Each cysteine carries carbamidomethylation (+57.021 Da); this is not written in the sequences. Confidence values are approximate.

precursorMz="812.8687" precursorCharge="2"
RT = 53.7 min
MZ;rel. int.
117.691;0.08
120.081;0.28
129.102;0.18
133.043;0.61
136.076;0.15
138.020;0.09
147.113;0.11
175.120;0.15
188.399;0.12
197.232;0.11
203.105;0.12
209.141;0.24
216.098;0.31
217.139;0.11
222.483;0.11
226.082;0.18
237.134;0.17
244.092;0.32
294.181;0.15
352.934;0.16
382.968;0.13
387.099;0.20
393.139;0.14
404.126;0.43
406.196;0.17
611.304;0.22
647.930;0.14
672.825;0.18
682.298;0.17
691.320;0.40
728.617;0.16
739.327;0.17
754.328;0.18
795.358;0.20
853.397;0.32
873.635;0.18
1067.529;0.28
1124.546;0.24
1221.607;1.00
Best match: NECPTGLVDEDTFK
Assignment confidence: 99%
Formula: C68H105N17O27S
Monoisotopic mass: 1623.7087 Da
Precursor mass error: +8.7 ppm
Order taken from the database: N1-E2, T5-L7, D9-T12
Labelled peaks: {"120.08": "F immonium", "129.10": "y1-H2O", "133.04": "C(cam) immonium", "147.11": "y1", "216.10": "a2", "226.08": "b2-H2O", "244.09": "b2", "294.18": "y2", "387.10": "b3-NH3", "404.13": "b3", "611.30": "y11(2+)", "691.32": "y12(2+)", "754.33": "y6", "853.40": "y7", "1124.55": "y10", "1221.61": "y11"}

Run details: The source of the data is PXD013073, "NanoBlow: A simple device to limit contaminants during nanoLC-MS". Material from Mus musculus was analysed. Whole mouse brain lysed in SDC, reduced/alkylated, trypsin digested, HLB-SPE cleanup; Easy-nLC 1000 with 7 cm C18-AQ column, 12 or 120 min gradients, Q Exactive positive mode, top-15 DDA HCD. Recorded for this sample: material: brain tryptic digest; dose: 100 ng peptide injected. For digestion, trypsin was used. Data were collected with HCD fragmentation on Q Exactive.